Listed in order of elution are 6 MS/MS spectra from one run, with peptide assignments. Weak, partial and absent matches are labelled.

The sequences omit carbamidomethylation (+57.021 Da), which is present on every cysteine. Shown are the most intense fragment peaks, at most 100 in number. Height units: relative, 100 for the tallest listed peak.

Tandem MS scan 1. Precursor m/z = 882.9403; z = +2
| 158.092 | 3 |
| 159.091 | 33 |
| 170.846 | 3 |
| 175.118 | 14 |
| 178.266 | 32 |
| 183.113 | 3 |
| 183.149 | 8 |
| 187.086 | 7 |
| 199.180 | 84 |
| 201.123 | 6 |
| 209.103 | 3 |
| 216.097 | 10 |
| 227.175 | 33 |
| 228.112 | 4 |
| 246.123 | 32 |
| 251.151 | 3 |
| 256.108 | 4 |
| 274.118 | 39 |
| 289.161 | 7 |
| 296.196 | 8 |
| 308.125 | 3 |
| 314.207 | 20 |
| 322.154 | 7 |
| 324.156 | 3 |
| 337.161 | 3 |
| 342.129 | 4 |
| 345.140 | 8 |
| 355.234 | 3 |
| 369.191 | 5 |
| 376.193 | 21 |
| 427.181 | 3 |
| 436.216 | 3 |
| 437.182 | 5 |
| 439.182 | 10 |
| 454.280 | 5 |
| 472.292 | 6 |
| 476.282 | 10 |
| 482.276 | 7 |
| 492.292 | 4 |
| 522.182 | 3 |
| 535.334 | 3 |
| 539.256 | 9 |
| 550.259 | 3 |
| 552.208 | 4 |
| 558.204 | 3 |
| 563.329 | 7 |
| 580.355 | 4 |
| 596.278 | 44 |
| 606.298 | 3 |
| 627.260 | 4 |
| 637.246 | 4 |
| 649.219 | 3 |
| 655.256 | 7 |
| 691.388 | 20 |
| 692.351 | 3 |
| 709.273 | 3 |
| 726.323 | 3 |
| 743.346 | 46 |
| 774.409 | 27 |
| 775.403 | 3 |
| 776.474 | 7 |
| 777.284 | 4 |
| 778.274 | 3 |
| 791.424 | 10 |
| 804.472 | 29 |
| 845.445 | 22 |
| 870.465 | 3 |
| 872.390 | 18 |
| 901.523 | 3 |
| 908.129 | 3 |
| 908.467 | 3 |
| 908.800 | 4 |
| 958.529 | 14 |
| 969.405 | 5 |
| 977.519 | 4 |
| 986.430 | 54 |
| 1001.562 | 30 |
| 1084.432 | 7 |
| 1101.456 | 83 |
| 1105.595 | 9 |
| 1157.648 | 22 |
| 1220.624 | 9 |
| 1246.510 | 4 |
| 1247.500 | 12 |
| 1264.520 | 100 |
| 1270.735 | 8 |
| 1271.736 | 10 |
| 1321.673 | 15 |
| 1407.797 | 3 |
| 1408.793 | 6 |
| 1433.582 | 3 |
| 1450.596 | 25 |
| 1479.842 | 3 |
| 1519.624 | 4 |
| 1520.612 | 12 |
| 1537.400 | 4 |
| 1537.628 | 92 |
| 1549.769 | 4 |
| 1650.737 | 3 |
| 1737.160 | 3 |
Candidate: SQEVTDFLAPLQSSSR [0.90]
Fragment annotation:
- y1, 175.118
- y4, 436.216
- y7, 774.409
- y8, 845.445
- y9, 958.529
- y10, 1105.595
- y11, 1220.624
- y12, 1321.673
- y14, 1549.769
- b2, 216.097
- b3, 345.140
- y1-NH3, 158.092
- b4-NH3, 427.181
Probable co-eluting peptide: LIQHAQIPPEDSEIITNM(ox)AHLGVPIVTDSTLR, 4+, precursor 881.96. Ions: b2 227.175, b3 355.234, y4 476.282, b4 492.292, b5 563.329, b6 691.388, y6 692.351, y7 791.424, b7 804.472, b8 901.523, y9 1001.562, y11 1157.648, y12 1270.735, y13 1407.797

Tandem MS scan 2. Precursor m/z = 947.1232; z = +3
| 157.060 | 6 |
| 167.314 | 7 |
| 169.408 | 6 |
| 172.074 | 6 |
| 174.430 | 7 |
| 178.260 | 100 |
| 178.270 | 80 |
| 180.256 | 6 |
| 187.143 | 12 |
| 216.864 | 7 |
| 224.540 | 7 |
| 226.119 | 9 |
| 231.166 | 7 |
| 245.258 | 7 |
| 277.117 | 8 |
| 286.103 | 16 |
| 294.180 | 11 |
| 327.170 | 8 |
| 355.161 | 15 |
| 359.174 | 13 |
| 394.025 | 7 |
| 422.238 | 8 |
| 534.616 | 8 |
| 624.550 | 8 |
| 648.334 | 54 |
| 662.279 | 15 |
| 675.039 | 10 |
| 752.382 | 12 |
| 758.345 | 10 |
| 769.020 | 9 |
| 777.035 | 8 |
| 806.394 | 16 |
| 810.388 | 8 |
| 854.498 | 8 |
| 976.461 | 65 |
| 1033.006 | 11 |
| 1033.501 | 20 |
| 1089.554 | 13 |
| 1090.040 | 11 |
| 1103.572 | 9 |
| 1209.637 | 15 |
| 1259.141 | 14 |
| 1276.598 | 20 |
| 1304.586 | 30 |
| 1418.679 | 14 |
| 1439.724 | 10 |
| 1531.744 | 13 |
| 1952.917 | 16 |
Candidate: SSEMNILIPQDGDYREFPVPEQFK [0.90]
Fragment annotation:
- y2, 294.180
- y3, 422.238
- y5, 648.334
- y11, 1439.724
- y13++, 806.394
- y16++, 976.461
- y17++, 1033.006
- y18++, 1089.554
- b6, 662.279
- b2-H2O, 157.060
- b3-H2O, 286.103
- b7-NH3, 758.345
- int(PEQ), 355.161
- int(MNI), 359.174
- y17++ isotope, 1033.501

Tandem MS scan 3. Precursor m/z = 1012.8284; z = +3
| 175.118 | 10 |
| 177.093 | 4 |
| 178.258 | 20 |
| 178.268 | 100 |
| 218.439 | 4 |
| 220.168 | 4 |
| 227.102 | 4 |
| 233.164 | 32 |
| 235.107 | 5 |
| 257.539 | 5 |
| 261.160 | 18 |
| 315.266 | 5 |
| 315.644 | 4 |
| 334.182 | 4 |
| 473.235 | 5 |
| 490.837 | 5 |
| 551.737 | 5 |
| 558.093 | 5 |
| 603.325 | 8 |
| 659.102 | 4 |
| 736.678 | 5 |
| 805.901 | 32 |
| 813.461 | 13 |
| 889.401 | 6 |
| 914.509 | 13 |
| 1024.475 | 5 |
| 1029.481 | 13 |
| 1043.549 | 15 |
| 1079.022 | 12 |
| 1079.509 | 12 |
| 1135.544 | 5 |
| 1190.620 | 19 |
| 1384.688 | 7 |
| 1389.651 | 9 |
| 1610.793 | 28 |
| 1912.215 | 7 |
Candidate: FLFSGNTLVSSSADPEGHFETPIWIER [0.90]
Fragment annotation:
- y1, 175.118
- y4, 603.325
- y6, 813.461
- y7, 914.509
- y8, 1043.549
- y9, 1190.620
- y11, 1384.688
- y13, 1610.793
- y13++, 805.901
- y18++, 1029.481
- y19++, 1079.022
- b2, 261.160
- a2, 233.164
- int(PE), 227.102
- int(FS), 235.107

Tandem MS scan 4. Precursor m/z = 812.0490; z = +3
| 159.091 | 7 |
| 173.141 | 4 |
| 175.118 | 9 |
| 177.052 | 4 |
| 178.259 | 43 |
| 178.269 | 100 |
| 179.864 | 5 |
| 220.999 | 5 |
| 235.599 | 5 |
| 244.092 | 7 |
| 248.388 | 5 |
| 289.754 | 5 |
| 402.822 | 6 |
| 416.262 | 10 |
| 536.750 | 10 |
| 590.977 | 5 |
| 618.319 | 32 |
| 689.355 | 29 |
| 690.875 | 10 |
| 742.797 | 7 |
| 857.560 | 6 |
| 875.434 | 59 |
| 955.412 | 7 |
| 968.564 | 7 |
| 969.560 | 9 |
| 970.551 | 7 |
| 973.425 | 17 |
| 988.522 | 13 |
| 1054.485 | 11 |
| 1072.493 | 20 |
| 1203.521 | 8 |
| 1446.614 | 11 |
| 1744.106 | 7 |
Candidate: ELHSEFTEVMNEIWASDQIR [0.90]
Fragment annotation:
- y1, 175.118
- y3, 416.262
- y5, 618.319
- y6, 689.355
- y7, 875.434
- y8, 988.522
- b8, 973.425
- b9, 1072.493
- b9++, 536.750
- b10, 1203.521
- b12, 1446.614
- b8-H2O, 955.412
- b9-H2O, 1054.485
- int(NE), 244.092
- imm(W), 159.091

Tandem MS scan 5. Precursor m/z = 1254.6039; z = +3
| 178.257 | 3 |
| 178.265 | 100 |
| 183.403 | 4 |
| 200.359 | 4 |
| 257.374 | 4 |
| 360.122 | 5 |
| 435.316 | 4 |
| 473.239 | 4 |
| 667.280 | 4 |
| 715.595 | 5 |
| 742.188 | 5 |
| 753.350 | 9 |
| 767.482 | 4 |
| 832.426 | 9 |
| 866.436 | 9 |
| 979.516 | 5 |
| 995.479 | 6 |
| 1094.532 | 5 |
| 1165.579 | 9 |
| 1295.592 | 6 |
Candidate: HLDSSAAAIIDAPM(ox)DIPGLNLSQQEYYPYVYYK [0.90]
Fragment annotation:
- y3, 473.239
- y6, 832.426
- y7, 995.479
- b8, 753.350
- b9, 866.436
- b10, 979.516
- b11, 1094.532
- b12, 1165.579
- int(PM(ox)D), 360.122

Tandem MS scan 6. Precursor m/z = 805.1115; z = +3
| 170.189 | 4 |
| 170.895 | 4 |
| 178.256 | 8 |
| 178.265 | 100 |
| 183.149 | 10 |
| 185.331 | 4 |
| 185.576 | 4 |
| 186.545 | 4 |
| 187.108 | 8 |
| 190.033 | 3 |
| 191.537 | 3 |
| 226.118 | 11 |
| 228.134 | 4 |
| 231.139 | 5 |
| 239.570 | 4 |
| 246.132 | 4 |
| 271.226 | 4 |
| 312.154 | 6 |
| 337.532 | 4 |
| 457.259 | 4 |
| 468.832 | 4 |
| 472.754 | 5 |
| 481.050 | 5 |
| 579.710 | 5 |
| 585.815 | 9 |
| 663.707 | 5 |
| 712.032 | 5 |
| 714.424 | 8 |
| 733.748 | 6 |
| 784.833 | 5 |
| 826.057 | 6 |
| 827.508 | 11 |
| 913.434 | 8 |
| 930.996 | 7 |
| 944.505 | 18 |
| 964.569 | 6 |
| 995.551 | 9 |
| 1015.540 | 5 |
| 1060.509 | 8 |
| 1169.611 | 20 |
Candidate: DVPIKDSTVLSFFHILNGAALR [0.60]
Fragment annotation:
- y7, 714.424
- y8, 827.508
- y9, 964.569
- y17++, 930.996
- y20+++, 733.748
- b3, 312.154
- a2, 187.108
Probable co-eluting peptide: VQEIWQEFLAPGAPSAINLDSK, 3+, precursor 805.08. Ions: b2 228.134, b7 913.434, y9 944.505, y10 1015.540, b8 1060.509, y12 1169.611

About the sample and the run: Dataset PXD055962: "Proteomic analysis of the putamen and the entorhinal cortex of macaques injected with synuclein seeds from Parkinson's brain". Recorded for this sample: organism: Papio (baboon). Enzyme: trypsin. The measurements used Orbitrap Fusion Lumos as the mass spectrometer and HCD for fragmentation.